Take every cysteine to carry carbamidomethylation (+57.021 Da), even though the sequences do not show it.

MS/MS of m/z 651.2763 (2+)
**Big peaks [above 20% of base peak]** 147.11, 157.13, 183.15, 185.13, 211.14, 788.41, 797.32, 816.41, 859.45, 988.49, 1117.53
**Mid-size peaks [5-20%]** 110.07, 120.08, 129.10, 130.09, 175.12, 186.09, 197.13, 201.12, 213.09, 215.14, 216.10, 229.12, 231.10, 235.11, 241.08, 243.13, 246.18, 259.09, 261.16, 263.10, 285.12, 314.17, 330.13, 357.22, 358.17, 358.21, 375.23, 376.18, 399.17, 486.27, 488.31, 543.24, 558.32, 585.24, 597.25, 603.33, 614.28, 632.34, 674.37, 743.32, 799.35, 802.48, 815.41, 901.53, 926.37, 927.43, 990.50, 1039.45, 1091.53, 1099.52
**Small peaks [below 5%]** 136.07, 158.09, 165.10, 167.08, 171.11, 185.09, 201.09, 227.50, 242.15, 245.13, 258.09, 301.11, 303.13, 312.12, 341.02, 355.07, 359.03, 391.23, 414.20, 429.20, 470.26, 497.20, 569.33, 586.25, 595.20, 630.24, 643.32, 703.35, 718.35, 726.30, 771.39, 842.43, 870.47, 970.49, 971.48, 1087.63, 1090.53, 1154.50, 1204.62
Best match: FDLEPDSYCR - 0.99
Modified residues: only the fixed ones
Monoisotopic mass: 1300.5394 Da
Precursor error: -1.0 ppm
Explained intensity: 16%
Protein: Procollagen C-endopeptidase enhancer (PCOLCE, A0AAA9S0R0)
Measured neutral mass: 1300.538 Da
Order not shown by the fragments: P5-D6, S7-C9
What each peak is:
797.32	y6+
120.08	Imm-F
263.10	b2+
585.24	y4+
175.12	y1+
926.37	y7+
399.17	y6++
376.18	b3+
235.11	a2+
358.17	b3-H2O+
1039.45	y8+
136.07	Imm-Y
1154.50	y9+
158.09	y1-NH3+

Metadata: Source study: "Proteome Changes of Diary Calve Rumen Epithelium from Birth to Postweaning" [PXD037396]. Taxon: Bos taurus. The enzyme used for digestion was trypsin. Acquisition: HCD on Q Exactive HF.